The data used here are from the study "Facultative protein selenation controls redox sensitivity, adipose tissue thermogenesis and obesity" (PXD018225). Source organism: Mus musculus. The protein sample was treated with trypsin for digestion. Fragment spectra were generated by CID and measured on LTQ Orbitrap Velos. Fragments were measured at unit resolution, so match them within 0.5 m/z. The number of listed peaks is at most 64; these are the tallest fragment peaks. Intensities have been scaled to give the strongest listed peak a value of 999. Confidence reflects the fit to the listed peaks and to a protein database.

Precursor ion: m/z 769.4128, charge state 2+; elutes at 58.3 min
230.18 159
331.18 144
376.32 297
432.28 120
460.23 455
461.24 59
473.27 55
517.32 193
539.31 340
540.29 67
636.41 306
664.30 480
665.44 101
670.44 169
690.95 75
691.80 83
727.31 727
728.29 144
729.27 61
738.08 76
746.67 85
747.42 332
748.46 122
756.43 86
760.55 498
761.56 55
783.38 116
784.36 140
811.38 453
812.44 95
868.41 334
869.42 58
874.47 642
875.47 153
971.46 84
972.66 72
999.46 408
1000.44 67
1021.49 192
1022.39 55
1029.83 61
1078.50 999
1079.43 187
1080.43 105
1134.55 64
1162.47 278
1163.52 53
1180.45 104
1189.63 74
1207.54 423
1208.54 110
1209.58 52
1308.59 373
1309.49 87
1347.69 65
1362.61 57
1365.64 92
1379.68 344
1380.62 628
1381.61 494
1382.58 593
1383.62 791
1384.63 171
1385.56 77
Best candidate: [TMT6plex]-TEGFFGMYK[TMT6plex]
ID confidence: 99%
PTMs: a TMT 6/10/11-plex tag on the N-terminus and a TMT 6/10/11-plex tag on K9 | Monoisotopic mass: 1536.8052 Da | Explained intensity: 60% | Backbone bonds with an ion: 8 of 8 | From protein: Solute carrier family 25 member 35 (Slc25a35, Q5SWT3) | Stretches of unproven order: none
Fragment matches:
b1 331.18
y1 376.32
a2 432.28
b2 460.23
b2 iso1 461.24
b3 517.32
y2 539.31
y2 iso1 540.29
b4 664.30
b4 iso1 665.44
y3 670.44
y4 727.31
y4 iso1 728.29
parent-H2O(2+) 760.55
a5 783.38
b5 811.38
b5 iso1 812.44
b6 868.41
b6 iso1 869.42
y5 874.47
y5 iso1 875.47
a7 971.46
b7 999.46
b7 iso1 1000.44
y6 1021.49
y6 iso1 1022.39
y7 1078.50
y7 iso1 1079.43
a8 1134.55
b8 1162.47
b8 iso1 1163.52
y8-H2O 1189.63
y8 1207.54
y8 iso1 1208.54